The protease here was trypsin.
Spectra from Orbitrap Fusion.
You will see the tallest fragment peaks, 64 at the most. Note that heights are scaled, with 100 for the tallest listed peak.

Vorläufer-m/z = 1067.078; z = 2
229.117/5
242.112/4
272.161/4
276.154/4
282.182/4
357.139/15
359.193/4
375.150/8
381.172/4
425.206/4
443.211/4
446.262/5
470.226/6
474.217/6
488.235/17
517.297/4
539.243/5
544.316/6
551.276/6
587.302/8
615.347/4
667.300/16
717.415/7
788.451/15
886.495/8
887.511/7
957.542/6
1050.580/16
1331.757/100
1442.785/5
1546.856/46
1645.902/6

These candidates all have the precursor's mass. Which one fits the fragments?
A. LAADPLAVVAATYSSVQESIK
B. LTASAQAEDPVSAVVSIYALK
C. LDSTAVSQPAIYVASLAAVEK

Choose C, LDSTAVSQPAIYVASLAAVEK. Matched b and y ion counts: 0 for A, 0 for B and 13 for C.

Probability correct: 99%
Fragment assignments: 229.117 (b2), 272.161 (int(TAV)), 276.154 (y2), 282.182 (int(PAI)), 359.193 (int(STAV)), 375.150 (int(DSTA)), 446.262 (y4), 470.226 (b5-H2O), 488.235 (b5), 517.297 (y5), 544.316 (int(PAIYV)), 587.302 (b6), 615.347 (int(PAIYVA)), 717.415 (y7), 788.451 (y8), 887.511 (y9), 1050.580 (y10), 1331.757 (y13), 1442.785 (y14-NH3), 1546.856 (y15), 1645.902 (y16)